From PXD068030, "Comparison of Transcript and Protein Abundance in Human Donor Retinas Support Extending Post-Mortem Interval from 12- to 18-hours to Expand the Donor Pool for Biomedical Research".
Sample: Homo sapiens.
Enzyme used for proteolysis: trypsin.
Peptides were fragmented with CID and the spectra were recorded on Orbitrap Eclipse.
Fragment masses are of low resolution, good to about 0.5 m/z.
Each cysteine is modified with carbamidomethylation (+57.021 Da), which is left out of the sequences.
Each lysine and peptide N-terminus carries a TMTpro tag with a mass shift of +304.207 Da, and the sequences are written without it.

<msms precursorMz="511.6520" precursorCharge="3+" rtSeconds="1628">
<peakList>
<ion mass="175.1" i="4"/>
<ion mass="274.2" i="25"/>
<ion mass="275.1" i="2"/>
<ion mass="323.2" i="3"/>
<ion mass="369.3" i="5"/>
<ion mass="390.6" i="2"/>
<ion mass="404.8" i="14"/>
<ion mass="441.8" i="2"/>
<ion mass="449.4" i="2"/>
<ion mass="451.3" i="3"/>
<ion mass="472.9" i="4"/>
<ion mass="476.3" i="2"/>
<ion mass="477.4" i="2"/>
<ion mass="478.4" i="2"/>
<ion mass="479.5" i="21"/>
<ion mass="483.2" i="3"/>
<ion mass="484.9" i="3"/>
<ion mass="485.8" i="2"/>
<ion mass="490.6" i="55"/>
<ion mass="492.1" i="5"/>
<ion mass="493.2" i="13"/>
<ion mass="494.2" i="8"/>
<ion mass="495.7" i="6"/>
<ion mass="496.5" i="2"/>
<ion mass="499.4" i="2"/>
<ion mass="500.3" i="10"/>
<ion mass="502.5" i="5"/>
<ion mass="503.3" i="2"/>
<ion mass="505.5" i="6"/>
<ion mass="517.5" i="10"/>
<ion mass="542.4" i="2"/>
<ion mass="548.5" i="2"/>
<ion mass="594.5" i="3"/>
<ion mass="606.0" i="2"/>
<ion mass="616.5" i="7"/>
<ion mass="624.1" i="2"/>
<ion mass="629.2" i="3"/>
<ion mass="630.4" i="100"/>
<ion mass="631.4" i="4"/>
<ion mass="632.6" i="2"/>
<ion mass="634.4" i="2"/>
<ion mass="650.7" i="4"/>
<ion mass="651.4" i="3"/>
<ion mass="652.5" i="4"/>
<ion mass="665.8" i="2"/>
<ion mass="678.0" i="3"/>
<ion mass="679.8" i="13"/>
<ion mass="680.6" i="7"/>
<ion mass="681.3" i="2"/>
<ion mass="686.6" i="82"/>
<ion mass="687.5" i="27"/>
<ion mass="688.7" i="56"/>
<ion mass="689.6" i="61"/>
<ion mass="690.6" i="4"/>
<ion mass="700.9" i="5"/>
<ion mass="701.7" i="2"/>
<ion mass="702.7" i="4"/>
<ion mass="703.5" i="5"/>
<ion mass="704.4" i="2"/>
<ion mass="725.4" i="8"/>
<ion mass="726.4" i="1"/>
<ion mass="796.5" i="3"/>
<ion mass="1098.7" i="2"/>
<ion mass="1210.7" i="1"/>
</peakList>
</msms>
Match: KAPQPEVR
ID confidence: 0.98
Could also be: none
Molecular formula: C56[13C]14H119N15[15N]4O18 | Intensity explained: 30% | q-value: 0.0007 | Protein's organism: Homo sapiens
Fragment annotation: 175.1 is y1, 274.2 is y2, 500.3 is y4, 725.4 is y6, 796.5 is y7, 369.3 is b1^2+, 404.8 is b2^2+, 517.5 is b4^2+, 630.4 is b6^2+, 679.8 is b7^2+, 726.4 is y6 isotope